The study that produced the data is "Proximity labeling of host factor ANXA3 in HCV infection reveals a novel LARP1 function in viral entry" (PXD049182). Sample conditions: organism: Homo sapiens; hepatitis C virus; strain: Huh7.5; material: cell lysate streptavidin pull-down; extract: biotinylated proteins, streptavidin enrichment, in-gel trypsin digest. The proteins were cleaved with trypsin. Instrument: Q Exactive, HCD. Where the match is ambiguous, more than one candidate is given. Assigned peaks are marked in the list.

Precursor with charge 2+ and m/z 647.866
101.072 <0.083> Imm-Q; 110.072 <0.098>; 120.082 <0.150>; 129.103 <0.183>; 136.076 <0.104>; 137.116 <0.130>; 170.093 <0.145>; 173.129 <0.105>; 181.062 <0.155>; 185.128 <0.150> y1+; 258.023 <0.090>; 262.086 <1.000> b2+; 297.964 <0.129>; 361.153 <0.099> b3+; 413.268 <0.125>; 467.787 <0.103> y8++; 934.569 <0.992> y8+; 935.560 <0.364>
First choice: NM(+15.99)VPQQALVIR(+10.01)
Estimated probability: 45%
Also possible: none of these, 55%
Neutral mass: 1293.717 Da